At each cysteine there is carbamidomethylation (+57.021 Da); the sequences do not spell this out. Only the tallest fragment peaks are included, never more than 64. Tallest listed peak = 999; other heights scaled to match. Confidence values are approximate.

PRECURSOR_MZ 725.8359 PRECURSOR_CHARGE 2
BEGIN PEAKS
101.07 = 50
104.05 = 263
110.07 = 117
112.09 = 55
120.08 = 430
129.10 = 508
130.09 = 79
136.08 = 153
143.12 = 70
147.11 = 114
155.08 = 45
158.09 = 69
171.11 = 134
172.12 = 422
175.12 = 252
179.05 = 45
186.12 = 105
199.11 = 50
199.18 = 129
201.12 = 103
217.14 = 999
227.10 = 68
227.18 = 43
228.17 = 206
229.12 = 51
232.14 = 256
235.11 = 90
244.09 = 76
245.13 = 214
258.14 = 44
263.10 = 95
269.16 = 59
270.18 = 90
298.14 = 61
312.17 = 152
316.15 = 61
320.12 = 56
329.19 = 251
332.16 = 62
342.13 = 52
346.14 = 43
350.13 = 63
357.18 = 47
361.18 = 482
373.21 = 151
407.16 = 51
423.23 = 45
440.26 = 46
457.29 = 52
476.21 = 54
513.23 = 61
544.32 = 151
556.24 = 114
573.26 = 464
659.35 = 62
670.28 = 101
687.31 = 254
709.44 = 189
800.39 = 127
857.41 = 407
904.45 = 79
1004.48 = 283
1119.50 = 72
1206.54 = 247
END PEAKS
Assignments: 104.05 (immonium M); 112.09 (immonium R-NH3); 120.08 (immonium F); 143.12 (int. GL-CO); 158.09 (y1-NH3); 171.11 (int. GL); 175.12 (y1); 201.12 (int. LS); 217.14 (a2); 232.14 (y2); 235.11 (int. DF-CO); 245.13 (b2); 263.10 (int. DF); 298.14 (int. LSD-H2O); 316.15 (int. LSD); 320.12 (int. DFG); 332.16 (b3); 342.13 (int. PDE); 350.13 (int. SDF); 361.18 (y3); 407.16 (int. SDFG); 476.21 (y4); 556.24 (y5-NH3); 573.26 (y5); 670.28 (y6-NH3); 687.31 (y6); 800.39 (y7); 857.41 (y8); 1004.48 (y9); 1119.50 (y10); 1206.54 (y11)
Peptide call: MLSDFGLNPDEGR
ID confidence: confident
Also possible: none
Modified residues: none
Molecular formula: C61H95N17O22S
Monoisotopic mass: 1449.6558 Da
Error: +1.0 ppm
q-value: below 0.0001
Protein match: Fructose-1,6-bisphosphatase class 3 (fbp, Q99RB9)
Species: Staphylococcus aureus

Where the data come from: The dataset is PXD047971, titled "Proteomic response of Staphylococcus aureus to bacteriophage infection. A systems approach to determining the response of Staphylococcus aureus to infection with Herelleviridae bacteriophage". Sample source (organism): Staphylococcus aureus. Digestion enzyme: trypsin. Source instrument: Q Exactive HF.